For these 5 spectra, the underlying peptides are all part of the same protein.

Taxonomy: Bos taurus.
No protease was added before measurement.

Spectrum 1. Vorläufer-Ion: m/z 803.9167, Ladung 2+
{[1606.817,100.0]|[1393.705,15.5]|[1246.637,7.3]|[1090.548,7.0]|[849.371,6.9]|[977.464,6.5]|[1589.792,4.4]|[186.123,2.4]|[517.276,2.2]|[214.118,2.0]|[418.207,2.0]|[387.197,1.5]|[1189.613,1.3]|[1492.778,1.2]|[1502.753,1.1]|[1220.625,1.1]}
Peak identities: y3 +PDR (387.20), y7 (849.37), y8 +K (977.46), y9 +I (1090.55), y10 +V (1189.61), y11 +G (1246.64), y12 +F (1393.71), y13 +V (1492.78), b2 +NV (214.12), b4 +FG (418.21), b5 +V (517.28), b11 (1220.63), a2 (186.12), parent (1606.82)
Putative peptide: NVFGVIKGFEEPDR [99%]

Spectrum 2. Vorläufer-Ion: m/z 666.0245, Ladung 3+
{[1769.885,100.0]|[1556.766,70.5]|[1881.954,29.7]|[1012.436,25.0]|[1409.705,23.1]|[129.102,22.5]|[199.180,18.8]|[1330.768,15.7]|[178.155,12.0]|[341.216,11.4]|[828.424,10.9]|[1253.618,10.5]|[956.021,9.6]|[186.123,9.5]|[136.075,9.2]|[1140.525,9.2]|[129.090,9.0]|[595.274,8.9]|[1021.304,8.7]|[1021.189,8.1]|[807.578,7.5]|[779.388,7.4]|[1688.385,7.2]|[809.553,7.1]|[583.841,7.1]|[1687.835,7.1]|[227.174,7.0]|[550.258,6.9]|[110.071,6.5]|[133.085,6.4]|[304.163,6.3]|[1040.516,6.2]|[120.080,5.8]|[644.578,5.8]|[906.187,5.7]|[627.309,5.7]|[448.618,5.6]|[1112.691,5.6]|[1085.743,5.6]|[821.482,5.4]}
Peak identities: y4 (550.26), y8 (1012.44), y9 +K (1140.53), y10 +I (1253.62), y10++ (627.31), y12 +GV (1409.71), y13 +F (1556.77), y14++ +V (828.42), y15 +N (1769.89), b2 +IL (227.17), b3 +N (341.22), a2 (199.18), int. KG (186.12), int. VFG (304.16), immonium F (120.08), immonium Y (136.08)
Putative peptide: ILNVFGVIKGFEEPDRY [99%]

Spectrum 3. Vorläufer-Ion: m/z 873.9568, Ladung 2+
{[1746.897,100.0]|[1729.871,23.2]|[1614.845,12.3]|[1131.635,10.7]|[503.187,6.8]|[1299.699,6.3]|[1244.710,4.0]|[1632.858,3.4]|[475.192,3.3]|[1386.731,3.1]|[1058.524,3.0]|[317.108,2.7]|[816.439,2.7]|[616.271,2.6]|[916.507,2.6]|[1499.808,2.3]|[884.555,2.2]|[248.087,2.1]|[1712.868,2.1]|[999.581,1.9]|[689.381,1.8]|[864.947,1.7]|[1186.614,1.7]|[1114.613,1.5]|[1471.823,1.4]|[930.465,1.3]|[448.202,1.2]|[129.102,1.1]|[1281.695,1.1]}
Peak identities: y2 +DN (248.09), y4 +SL (448.20), y6 +KL (689.38), y8 +VQ (916.51), y10 +SK (1131.64), y11 +I (1244.71), y14++ +SNW (816.44), b3 +DSN (317.11), b4 +W (503.19), b5 +I (616.27), b8 +SKV (930.47), b9 +Q (1058.52), b10 +K (1186.61), b11 +L (1299.70), b12 +S (1386.73), b13 +L (1499.81), b14 +D (1614.85), y10-NH3 (1114.61), b11-H2O (1281.70), a4 (475.19), a13 (1471.82), parent-H2O++ (864.95), parent (1746.90)
Putative peptide: DSNWISKVQKLSLDN [99%]

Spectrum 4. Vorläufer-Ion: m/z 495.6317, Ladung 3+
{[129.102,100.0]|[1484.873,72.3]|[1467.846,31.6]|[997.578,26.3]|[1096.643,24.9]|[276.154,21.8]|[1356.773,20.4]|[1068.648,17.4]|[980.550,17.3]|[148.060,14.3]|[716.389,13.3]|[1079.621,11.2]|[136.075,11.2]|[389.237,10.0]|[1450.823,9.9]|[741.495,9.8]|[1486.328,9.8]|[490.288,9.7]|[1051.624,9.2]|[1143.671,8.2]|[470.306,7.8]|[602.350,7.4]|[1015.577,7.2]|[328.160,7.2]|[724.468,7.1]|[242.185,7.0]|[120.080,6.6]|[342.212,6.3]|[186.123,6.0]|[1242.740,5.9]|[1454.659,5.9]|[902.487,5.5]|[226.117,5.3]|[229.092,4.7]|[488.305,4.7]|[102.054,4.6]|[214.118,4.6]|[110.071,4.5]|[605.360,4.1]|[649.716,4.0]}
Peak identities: y1 +E (148.06), y2 +K (276.15), y3 +L (389.24), y4 +V (488.31), y5 +N (602.35), y6 +N (716.39), y8 +SV (902.49), y9 +L (1015.58), y10 +K (1143.67), y11 +V (1242.74), y12 +N (1356.77), b3 +KNV (342.21), b4 +K (470.31), b9 (997.58), b10 +V (1096.64), b11++ +L (605.36), b2-NH3 (226.12), b9-NH3 (980.55), b9-H2O++ (490.29), b10-NH3 (1079.62), a10 (1068.65), parent (1484.87), int. NV-CO (186.12), int. NV (214.12), int. NN (229.09), int. KL (242.19), int. VNN (328.16), immonium E (102.05)
Putative peptide: KNVKLSVNNVLKE [99%]

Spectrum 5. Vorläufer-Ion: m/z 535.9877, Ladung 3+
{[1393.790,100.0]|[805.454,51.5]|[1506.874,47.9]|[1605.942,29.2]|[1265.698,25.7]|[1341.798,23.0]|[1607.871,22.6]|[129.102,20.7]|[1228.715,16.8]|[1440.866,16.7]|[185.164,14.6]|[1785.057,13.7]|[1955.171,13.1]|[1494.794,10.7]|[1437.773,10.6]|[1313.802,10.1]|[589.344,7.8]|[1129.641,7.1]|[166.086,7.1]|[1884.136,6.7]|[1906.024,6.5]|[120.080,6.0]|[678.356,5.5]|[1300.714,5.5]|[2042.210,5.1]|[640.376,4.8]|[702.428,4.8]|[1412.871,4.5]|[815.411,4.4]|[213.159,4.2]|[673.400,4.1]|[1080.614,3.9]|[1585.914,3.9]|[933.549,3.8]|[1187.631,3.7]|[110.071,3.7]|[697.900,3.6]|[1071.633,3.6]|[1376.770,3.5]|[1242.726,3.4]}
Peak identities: y1 +F (166.09), y7 (805.45), y8 +K (933.55), y9 +F (1080.61), y11 +GQ (1265.70), y12 +K (1393.79), y13 +L (1506.87), b2 +VL (213.16), b6 (673.40), b11 (1228.72), b12 +I (1341.80), b13 +V (1440.87), y12-NH3 (1376.77), a2 (185.16), a12 (1313.80), a13 (1412.87), parent (1605.94), int. PSRSIV (640.38), immonium F (120.08)
Putative peptide: VLKGQFKPSRSIVF [99%]
Likely co-fragmented peptide: LGHLKIMHDAIGFR [z=3] - y6 (678.36), y7 (815.41), y10 (1187.63), y11 (1300.71), y12 (1437.77), y13 (1494.79)

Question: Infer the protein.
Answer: Transferrin receptor protein 1 (TFRC, A0AAA9U1C1).

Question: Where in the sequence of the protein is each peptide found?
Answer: KNVKLSVNNVLKE (417-429), ILNVFGVIKGFEEPDRY (432-448), NVFGVIKGFEEPDR (434-447), VLKGQFKPSRSIVF (483-496), DSNWISKVQKLSLDN (571-585).

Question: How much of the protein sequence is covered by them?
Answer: They account for 59 of the protein's 806 residues (7%).